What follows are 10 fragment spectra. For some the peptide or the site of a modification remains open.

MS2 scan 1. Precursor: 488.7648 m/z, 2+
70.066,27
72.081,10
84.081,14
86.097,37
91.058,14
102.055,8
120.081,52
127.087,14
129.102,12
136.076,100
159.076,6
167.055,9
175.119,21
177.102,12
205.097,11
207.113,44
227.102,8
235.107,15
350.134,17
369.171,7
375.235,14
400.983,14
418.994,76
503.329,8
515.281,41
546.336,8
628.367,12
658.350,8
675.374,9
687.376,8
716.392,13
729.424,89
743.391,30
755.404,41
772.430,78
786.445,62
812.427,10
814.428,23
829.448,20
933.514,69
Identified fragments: {"175.119": "y1", "375.235": "y3", "546.336": "y4", "675.374": "y5", "772.430": "y6", "829.448": "y7", "205.097": "b2", "658.350": "y5-NH3", "755.404": "y6-NH3", "812.427": "y7-NH3", "177.102": "a2", "70.066": "Imm-P", "72.081": "Imm-V", "102.055": "Imm-E", "120.081": "Imm-F"}
Putative peptide: FGPEK(+43.01)TVR
Match confidence: strong
Modifications: carbamylation on K5; Backbone bonds with an ion: 6 of 7; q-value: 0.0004; Organism: Pseudomonas aeruginosa

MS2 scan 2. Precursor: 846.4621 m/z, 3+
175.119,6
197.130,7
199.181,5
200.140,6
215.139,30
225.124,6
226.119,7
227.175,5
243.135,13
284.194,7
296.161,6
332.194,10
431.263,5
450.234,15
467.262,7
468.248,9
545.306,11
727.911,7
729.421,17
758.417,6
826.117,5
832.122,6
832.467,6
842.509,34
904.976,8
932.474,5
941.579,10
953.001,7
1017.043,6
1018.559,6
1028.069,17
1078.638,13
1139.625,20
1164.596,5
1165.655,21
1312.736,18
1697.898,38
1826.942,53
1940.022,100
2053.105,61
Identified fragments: {"332.194": "y4", "431.263": "y5", "545.306": "y6", "729.421": "y8", "842.509": "y9", "941.579": "y10", "1078.638": "y11", "1312.736": "y13", "727.911": "y15++", "1697.898": "y17", "1826.942": "y18", "1940.022": "y19", "2053.105": "y20", "243.135": "b2", "904.976": "b16++", "200.140": "y2-H2O", "1139.625": "y22-NH3++", "225.124": "b2-H2O", "296.161": "b3-H2O", "467.262": "b4-H2O", "468.248": "b4-NH3", "215.139": "a2", "199.181": "internal LL-CO", "227.175": "internal LL"}
Putative peptide: EIAK(+43.01)LLENEAAFSHVIALNVGGAK
Match confidence: strong
Modifications: carbamylation on K4; Backbone bonds with an ion: 14 of 23; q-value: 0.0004; Organism: Pseudomonas aeruginosa

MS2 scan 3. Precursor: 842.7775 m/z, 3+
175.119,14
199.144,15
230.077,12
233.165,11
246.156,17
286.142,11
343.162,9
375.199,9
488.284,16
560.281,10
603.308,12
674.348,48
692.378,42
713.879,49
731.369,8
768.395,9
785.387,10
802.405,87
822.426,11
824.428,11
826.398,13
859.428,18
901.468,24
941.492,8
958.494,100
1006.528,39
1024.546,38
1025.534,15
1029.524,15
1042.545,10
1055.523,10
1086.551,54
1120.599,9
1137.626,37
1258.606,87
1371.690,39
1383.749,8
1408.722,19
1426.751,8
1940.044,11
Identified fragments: {"175.119": "y1", "375.199": "y3", "603.308": "y5", "674.348": "y6", "802.405": "y7", "958.494": "y8", "1086.551": "y9", "1258.606": "y11", "785.387": "y7-NH3", "941.492": "y8-NH3"}
Putative peptide: DM(+15.99)LSLHALVLRDGQRQALDAER at M+3
Match confidence: strong
Modifications: oxidation on M2; Backbone bonds with an ion: 8 of 21

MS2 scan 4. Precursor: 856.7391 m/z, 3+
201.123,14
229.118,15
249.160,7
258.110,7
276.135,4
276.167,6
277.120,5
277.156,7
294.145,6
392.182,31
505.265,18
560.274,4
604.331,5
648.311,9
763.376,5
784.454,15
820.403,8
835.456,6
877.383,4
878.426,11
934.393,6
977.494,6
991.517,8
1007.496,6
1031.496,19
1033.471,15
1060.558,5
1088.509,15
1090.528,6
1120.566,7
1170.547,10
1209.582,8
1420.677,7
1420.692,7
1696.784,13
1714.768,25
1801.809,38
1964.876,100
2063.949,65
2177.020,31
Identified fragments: {"276.167": "y2", "763.376": "y6", "1031.496": "y9", "1714.768": "y14", "1801.809": "y15", "1964.876": "y16", "2063.949": "y17", "2177.020": "y18", "1170.547": "y19++", "229.118": "b2", "392.182": "b3", "505.265": "b4", "604.331": "b5", "648.311": "y5-H2O", "1696.784": "y14-H2O", "201.123": "a2", "249.160": "internal IY-CO", "277.120": "internal FE", "277.156": "internal IY"}
Putative peptide: DIYLVYSPERED(+57.02)PGNPNFETR
Match confidence: very weak
Alternatives: DIYLVYSPE(+57.02)REDPGNPNFETR - very weak; DIYLVYSPERE(+57.02)DPGNPNFETR - very weak
These differ only in where the modification sits.

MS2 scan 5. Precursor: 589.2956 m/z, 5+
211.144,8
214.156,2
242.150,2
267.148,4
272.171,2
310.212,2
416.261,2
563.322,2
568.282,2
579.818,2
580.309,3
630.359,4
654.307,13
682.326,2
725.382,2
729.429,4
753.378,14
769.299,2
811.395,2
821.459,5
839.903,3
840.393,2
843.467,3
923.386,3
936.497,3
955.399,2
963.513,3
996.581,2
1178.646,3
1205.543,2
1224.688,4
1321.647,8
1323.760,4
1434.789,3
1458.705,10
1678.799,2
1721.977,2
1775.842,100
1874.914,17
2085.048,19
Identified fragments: {"821.459": "y6", "936.497": "y7", "1321.647": "y11", "1458.705": "y12", "1775.842": "y15", "1874.914": "y16", "2085.048": "y18", "242.150": "b2", "811.395": "b15++", "840.393": "b8-H2O", "214.156": "a2", "211.144": "internal PL", "310.212": "internal VPL"}
Putative peptide: (+57.02)-ALMEEAGVPLVPGYHGEAQDLETFRR
Match confidence: very weak

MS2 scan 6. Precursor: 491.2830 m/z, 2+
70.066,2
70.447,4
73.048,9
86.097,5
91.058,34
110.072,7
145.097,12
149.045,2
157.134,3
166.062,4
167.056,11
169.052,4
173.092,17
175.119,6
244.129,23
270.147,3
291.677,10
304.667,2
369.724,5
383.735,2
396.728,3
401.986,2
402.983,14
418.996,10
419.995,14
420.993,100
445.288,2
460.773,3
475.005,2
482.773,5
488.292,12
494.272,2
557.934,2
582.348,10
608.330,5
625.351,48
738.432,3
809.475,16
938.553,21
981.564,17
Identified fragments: {"175.119": "y1", "488.292": "y4", "625.351": "y5", "738.432": "y6", "369.724": "y6++", "809.475": "y7", "173.092": "b2", "244.129": "b3", "494.272": "b5", "608.330": "y5-NH3", "304.667": "y5-NH3++", "396.728": "y7-NH3++", "145.097": "a2", "482.773": "p-NH3++", "981.564": "p", "86.097": "Imm-L/I", "110.072": "Imm-H"}
Putative peptide: TAAIHAK(+43.01)AR
Match confidence: strong
Modifications: carbamylation on K7; Backbone bonds with an ion: 5 of 8; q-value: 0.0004; Organism: Pseudomonas aeruginosa

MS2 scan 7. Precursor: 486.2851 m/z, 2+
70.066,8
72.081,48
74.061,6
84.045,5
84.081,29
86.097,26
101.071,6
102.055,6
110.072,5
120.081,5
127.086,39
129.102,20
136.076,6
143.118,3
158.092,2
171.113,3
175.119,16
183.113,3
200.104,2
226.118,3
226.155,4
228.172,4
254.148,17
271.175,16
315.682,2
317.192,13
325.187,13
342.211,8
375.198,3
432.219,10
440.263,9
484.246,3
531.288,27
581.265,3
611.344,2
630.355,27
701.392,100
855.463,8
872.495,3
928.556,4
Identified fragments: {"175.119": "y1", "317.192": "y3", "432.219": "y4", "531.288": "y5", "630.355": "y6", "315.682": "y6++", "701.392": "y7", "872.495": "y8", "271.175": "b2", "342.211": "b3", "158.092": "y1-NH3", "855.463": "y8-NH3", "254.148": "b2-NH3", "325.187": "b3-NH3", "143.118": "internal AV-CO", "171.113": "internal AV", "72.081": "Imm-V"}
Putative peptide: VK(+43.01)AVVDAAR
Match confidence: strong
Modifications: carbamylation on K2; Backbone bonds with an ion: 7 of 8; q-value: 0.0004; Organism: Pseudomonas aeruginosa

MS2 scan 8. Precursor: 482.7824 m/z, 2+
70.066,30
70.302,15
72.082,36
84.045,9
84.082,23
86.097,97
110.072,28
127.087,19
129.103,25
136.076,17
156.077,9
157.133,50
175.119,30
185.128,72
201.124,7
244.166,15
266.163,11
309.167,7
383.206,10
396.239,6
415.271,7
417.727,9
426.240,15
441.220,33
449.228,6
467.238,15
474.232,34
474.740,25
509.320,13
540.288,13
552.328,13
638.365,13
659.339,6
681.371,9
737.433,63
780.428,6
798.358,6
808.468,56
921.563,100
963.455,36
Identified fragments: {"244.166": "y2", "415.271": "y3", "552.328": "y4", "681.371": "y5", "780.428": "y6", "426.240": "y7++", "185.128": "b2", "129.103": "y1-H2O", "417.727": "y7-NH3++", "157.133": "a2", "70.066": "Imm-P", "72.082": "Imm-V", "84.045": "Imm-E-H2O", "84.082": "Imm-K-NH3", "86.097": "Imm-L/I", "110.072": "Imm-H"}
Putative peptide: LAVEHK(+43.01)PK
Match confidence: strong
Modifications: carbamylation on K6; Backbone bonds with an ion: 6 of 7; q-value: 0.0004

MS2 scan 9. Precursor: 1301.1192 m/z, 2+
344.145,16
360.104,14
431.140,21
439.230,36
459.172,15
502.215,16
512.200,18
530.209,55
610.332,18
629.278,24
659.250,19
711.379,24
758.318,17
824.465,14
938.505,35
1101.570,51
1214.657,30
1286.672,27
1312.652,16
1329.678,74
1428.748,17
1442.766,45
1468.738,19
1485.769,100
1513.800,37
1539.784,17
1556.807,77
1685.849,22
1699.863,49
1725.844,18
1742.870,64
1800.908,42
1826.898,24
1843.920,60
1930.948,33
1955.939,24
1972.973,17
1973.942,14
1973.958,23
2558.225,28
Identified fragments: {"439.230": "y3", "610.332": "y4", "711.379": "y5", "824.465": "y6", "938.505": "y7", "1101.570": "y8", "1214.657": "y9", "1329.678": "y10", "1428.748": "y11", "1485.769": "y12", "1556.807": "y13", "1685.849": "y14", "1742.870": "y15", "1843.920": "y16", "1972.973": "y17", "530.209": "b5", "629.278": "b6", "758.318": "b7", "1312.652": "y10-NH3", "1468.738": "y12-NH3", "1539.784": "y13-NH3", "1725.844": "y15-NH3", "1826.898": "y16-NH3", "1955.939": "y17-NH3", "512.200": "b5-H2O", "502.215": "a5", "344.145": "internal DEV", "360.104": "internal DDE", "431.140": "internal ADDE", "459.172": "internal DDEV"}
Putative peptide: VADDEVETGEAGVDIYNLTK(+43.01)YTR
Match confidence: strong
Modifications: carbamylation on K20; Backbone bonds with an ion: 16 of 22; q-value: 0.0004; Organism: Pseudomonas aeruginosa

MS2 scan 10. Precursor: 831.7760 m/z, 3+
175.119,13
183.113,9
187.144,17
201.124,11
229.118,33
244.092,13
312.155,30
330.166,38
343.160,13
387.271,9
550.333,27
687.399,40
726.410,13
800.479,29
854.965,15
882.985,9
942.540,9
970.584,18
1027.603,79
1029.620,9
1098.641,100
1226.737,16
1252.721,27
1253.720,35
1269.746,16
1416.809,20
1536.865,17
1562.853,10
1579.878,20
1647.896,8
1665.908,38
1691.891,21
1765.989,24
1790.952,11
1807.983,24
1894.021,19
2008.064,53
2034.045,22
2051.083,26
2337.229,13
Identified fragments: {"175.119": "y1", "387.271": "y3", "550.333": "y4", "687.399": "y5", "800.479": "y6", "970.584": "y8", "1027.603": "y9", "1098.641": "y10", "1269.746": "y11", "1416.809": "y12", "1579.878": "y13", "854.965": "y14++", "1807.983": "y15", "2051.083": "y17", "229.118": "b2", "330.166": "b3", "1252.721": "y11-NH3", "1562.853": "y13-NH3", "1691.891": "y14-NH3", "1790.952": "y15-NH3", "2034.045": "y17-NH3", "312.155": "b3-H2O", "201.124": "a2", "244.092": "internal NE", "343.160": "internal NEV", "1253.720": "y11-NH3 isotope"}
Putative peptide: IDTLNEVEYFK(+43.01)AGGILHYVLR
Match confidence: strong
Modifications: carbamylation on K11; Backbone bonds with an ion: 16 of 20; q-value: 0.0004; Organism: Pseudomonas aeruginosa

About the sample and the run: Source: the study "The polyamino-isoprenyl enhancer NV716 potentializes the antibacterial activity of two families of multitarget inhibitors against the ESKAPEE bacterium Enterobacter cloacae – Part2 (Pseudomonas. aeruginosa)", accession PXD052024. Sample source (organism): Pseudomonas aeruginosa BWHPSA046. Protein digestion was performed with trypsin. Acquisition was done on Q Exactive Plus. Multiply charged fragments may be listed at their singly charged m/z, since the data were charge-deconvoluted.